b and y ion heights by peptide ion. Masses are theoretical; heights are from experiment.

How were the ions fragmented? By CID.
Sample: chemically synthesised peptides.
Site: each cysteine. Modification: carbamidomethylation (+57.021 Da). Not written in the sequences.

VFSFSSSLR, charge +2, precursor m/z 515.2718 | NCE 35
175.119 ... 1 "y1"
231.637 ... 1 "y4++"
247.144 ... 43 "b2"
275.153 ... 1 "y5++"
288.203 ... 2 "y2"
334.176 ... 11 "b3"
348.687 ... 1 "y6++"
375.235 ... 6 "y3"
392.203 ... 3 "y7++"
462.267 ... 13 "y4"
465.738 ... 6 "y8++"
481.245 ... 3 "b4"
549.299 ... 30 "y5"
568.277 ... 3 "b5"
655.309 ... 2 "b6"
696.367 ... 20 "y6"
742.341 ... 1 "b7"
783.400 ... 100 "y7"
855.425 ... 1 "b8"
930.468 ... 5 "y8"

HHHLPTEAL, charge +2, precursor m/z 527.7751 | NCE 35
203.139 ... 2 "y2"
263.138 ... 1 "b4++"
275.125 ... 18 "b2"
332.182 ... 1 "y3"
362.188 ... 2 "b6++"
390.716 ... 1 "y7++"
412.184 ... 5 "b3"
426.709 ... 31 "b7++"
433.229 ... 1 "y4"
459.246 ... 5 "y8++"
462.228 ... 100 "b8++"
530.282 ... 1 "y5"
622.321 ... 1 "b5"
643.366 ... 5 "y6"
723.369 ... 2 "b6"
780.425 ... 6 "y7"
852.411 ... 4 "b7"
917.484 ... 2 "y8"
923.448 ... 1 "b8"

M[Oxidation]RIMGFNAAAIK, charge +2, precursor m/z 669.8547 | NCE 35
260.197 ... 15 "y2"
294.179 ... 6 "y6++"
304.144 ... 13 "b2"
331.234 ... 21 "y3"
396.224 ... 7 "y8++"
402.271 ... 9 "y4"
417.228 ... 6 "b3"
433.704 ... 13 "b7++"
469.223 ... 61 "b8++"
473.308 ... 30 "y5"
504.741 ... 62 "b9++"
540.260 ... 53 "b10++"
548.268 ... 20 "b4"
587.351 ... 36 "y6"
596.337 ... 28 "y11++"
605.290 ... 55 "b5"
734.420 ... 6 "y7"
752.358 ... 14 "b6"
791.441 ... 35 "y8"
866.401 ... 17 "b7"
922.482 ... 22 "y9"
937.438 ... 29 "b8"
1008.475 ... 28 "b9"
1035.566 ... 6 "y10"
1079.512 ... 100 "b10"
1191.667 ... 18 "y11"
1192.597 ... 74 "b11"

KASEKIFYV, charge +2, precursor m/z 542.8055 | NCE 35
200.139 ... 6 "b2"
281.150 ... 42 "y2"
287.171 ... 2 "b3"
329.200 ... 2 "b6++"
335.202 ... 1 "y5++"
402.734 ... 4 "b7++"
416.214 ... 10 "b4"
428.218 ... 12 "y3"
443.239 ... 1 "y7++"
484.266 ... 100 "b8++"
541.302 ... 1 "y4"
544.309 ... 1 "b5"
657.393 ... 32 "b6"
669.397 ... 8 "y5"
798.440 ... 4 "y6"
804.461 ... 49 "b7"
885.472 ... 37 "y7"
956.509 ... 50 "y8"
967.525 ... 8 "b8"

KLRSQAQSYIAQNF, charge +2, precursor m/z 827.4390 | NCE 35
242.186 ... 1 "b2"
280.129 ... 11 "y2"
398.287 ... 4 "b3"
406.741 ... 1 "b7++"
408.188 ... 7 "y3"
450.257 ... 1 "b8++"
479.225 ... 9 "y4"
485.319 ... 3 "b4"
531.788 ... 6 "b9++"
588.330 ... 17 "b10++"
592.309 ... 7 "y5"
613.378 ... 10 "b5"
623.849 ... 16 "b11++"
684.415 ... 12 "b6"
687.878 ... 64 "b12++"
706.849 ... 1 "y12++"
744.900 ... 100 "b13++"
755.372 ... 9 "y6"
763.392 ... 7 "y13++"
812.474 ... 27 "b7"
842.404 ... 2 "y7"
899.506 ... 9 "b8"
970.463 ... 4 "y8"
1041.500 ... 3 "y9"
1062.569 ... 36 "b9"
1169.559 ... 1 "y10"
1175.653 ... 91 "b10"
1246.690 ... 46 "b11"
1256.591 ... 3 "y11"
1374.749 ... 11 "b12"
1412.692 ... 4 "y12"
1488.792 ... 1 "b13"
1525.776 ... 3 "y13"

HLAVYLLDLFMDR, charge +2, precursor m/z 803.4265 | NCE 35
251.150 ... 87 "b2"
290.146 ... 6 "y2"
322.187 ... 35 "b3"
349.205 ... 1 "b6++"
398.687 ... 3 "y6++"
421.186 ... 88 "y3"
421.256 ... 88 "b4"
455.229 ... 2 "y7++"
463.261 ... 3 "b8++"
519.803 ... 8 "b9++"
568.255 ... 49 "y4"
584.319 ... 42 "b5"
593.302 ... 5 "y9++"
593.337 ... 5 "b10++"
658.857 ... 19 "b11++"
678.355 ... 3 "y11++"
681.339 ... 100 "y5"
697.403 ... 62 "b6"
716.371 ... 74 "b12++"
796.366 ... 86 "y6"
810.487 ... 17 "b7"
909.450 ... 62 "y7"
925.514 ... 44 "b8"
1022.534 ... 50 "y8"
1038.598 ... 20 "b9"
1185.597 ... 88 "y9"
1185.667 ... 88 "b10"
1284.666 ... 35 "y10"
1316.707 ... 7 "b11"
1355.703 ... 76 "y11"
1431.734 ... 4 "b12"
1468.787 ... 4 "y12"

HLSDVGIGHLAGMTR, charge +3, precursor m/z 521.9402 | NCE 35
175.119 ... 2 "y1"
204.107 ... 1 "y3++"
227.108 ... 1 "b4++"
251.150 ... 24 "b2"
268.136 ... 1 "y5++"
276.167 ... 2 "y2"
305.153 ... 1 "b6++"
324.679 ... 1 "y6++"
338.182 ... 1 "b3"
361.695 ... 1 "b7++"
390.206 ... 1 "b8++"
393.208 ... 15 "y7++"
407.207 ... 13 "y3"
421.719 ... 11 "y8++"
453.209 ... 16 "b4"
458.735 ... 67 "b9++"
464.229 ... 22 "y4"
478.261 ... 6 "y9++"
506.771 ... 18 "y10++"
515.277 ... 19 "b10++"
535.266 ... 54 "y5"
550.796 ... 18 "b11++"
552.278 ... 5 "b5"
556.306 ... 41 "y11++"
579.307 ... 3 "b12++"
609.299 ... 9 "b6"
613.819 ... 6 "y12++"
648.350 ... 41 "y6"
657.335 ... 100 "y13++"
695.351 ... 2 "b14++"
713.877 ... 42 "y14++"
722.383 ... 9 "b7"
779.405 ... 17 "b8"
785.409 ... 5 "y7"
842.430 ... 9 "y8"
916.464 ... 4 "b9"
955.514 ... 1 "y9"
1012.536 ... 2 "y10"
1029.548 ... 1 "b10"
1111.604 ... 1 "y11"

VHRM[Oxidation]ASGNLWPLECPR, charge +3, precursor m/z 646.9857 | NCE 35
197.121 ... 1 "b3++"
237.135 ... 1 "b2"
272.172 ... 2 "y2"
281.126 ... 1 "y4++"
306.158 ... 1 "b5++"
337.668 ... 1 "y5++"
386.195 ... 18 "y6++"
393.236 ... 1 "b3"
432.202 ... 3 "y3"
435.206 ... 2 "b8++"
479.234 ... 8 "y7++"
491.748 ... 27 "b9++"
535.776 ... 2 "y8++"
540.271 ... 6 "b4"
561.245 ... 7 "y4"
584.788 ... 100 "b10++"
611.308 ... 8 "b5"
621.308 ... 3 "y10++"
633.314 ... 7 "b11++"
664.824 ... 1 "y11++"
674.329 ... 4 "y5"
689.856 ... 3 "b12++"
698.340 ... 1 "b6"
700.343 ... 1 "y12++"
754.377 ... 6 "b13++"
755.362 ... 2 "b7"
771.382 ... 69 "y6"
834.393 ... 3 "b14++"
851.911 ... 2 "y14++"
869.405 ... 2 "b8"
882.919 ... 1 "b15++"
920.441 ... 2 "y15++"
957.461 ... 7 "y7"
982.489 ... 5 "b9"
1070.545 ... 1 "y8"
1168.568 ... 7 "b10"
1241.609 ... 1 "y10"